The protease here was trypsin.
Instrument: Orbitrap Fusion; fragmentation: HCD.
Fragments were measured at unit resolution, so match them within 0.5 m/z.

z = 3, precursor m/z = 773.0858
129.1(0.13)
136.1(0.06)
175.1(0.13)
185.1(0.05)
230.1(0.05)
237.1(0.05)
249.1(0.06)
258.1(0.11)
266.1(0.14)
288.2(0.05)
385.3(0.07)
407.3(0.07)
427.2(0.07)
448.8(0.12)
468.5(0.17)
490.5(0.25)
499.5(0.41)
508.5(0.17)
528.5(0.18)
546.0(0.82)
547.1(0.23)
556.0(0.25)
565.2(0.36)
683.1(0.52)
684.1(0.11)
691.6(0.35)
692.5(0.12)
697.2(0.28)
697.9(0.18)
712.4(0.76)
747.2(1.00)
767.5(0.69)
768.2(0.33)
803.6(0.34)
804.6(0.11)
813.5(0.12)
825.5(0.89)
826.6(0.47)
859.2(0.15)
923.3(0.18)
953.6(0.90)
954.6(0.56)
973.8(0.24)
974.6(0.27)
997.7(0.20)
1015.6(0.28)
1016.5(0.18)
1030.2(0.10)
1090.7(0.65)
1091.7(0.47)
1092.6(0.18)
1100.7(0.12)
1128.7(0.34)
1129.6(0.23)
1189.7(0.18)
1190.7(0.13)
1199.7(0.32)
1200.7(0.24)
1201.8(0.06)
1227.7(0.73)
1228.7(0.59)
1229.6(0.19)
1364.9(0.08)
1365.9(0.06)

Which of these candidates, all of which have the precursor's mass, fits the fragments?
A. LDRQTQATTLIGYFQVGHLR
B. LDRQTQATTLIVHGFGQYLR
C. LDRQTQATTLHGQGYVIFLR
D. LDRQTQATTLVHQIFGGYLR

D. Matched b and y ions: 11 for A, 11 for B, 10 for C and 20 for D.

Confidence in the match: confident
Annotated peaks: 136.1 [immonium Y], 175.1 [y_1], 288.2 [y_2], 385.3 [b_3], 407.3 [b_7 2+], 508.5 [b_9 2+ or y_4], 546.0 [y_9 2+], 556.0 [b_10-H2O 2+], 565.2 [y_5 or b_10 2+], 683.1 [b_12 2+], 697.2 [y_18 3+], 712.4 [y_6], 747.2 [b_13 2+], 803.6 [b_14 2+], 813.5 [b_7], 825.5 [y_7], 826.6 [y_7 13C], 953.6 [y_8], 954.6 [y_8 13C], 1015.6 [b_9 or b_18 2+], 1090.7 [y_9], 1091.7 [y_9 13C], 1128.7 [b_10], 1129.6 [b_10 13C], 1189.7 [y_10], 1190.7 [y_10 13C], 1227.7 [b_11], 1228.7 [b_11 13C], 1364.9 [b_12], 1365.9 [b_12 13C]